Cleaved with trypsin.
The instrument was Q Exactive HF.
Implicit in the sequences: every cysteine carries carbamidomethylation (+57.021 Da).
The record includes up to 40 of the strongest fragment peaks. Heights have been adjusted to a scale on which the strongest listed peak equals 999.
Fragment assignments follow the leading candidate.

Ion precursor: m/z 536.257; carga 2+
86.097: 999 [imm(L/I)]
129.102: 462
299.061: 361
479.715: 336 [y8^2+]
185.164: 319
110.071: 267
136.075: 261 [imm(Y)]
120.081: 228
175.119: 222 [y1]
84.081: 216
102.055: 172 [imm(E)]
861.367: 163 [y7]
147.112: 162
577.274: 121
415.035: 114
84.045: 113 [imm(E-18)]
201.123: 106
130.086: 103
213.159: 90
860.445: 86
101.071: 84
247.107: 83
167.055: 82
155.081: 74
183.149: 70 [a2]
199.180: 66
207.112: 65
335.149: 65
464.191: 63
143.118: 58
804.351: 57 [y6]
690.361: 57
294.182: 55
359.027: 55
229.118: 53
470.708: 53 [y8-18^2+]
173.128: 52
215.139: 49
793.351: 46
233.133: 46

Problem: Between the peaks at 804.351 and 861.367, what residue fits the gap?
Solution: For a gap of 57.016, the match is glycine (G), with residue mass 57.021.

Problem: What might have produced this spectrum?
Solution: LPGSEYSYR
Reliability: 99%
Next best: none

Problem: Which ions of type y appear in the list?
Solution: y1, y6, y7 and y8.

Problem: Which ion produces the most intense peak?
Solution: m/z 86.097 is labelled imm(L/I), which refers to the immonium ion of leucine or isoleucine.

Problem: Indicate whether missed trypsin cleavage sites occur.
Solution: The peptide contains none.

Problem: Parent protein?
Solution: Amidase domain-containing protein (A0A7M7GF42), residues 374 to 382; it is shared, with other genes numbering 2.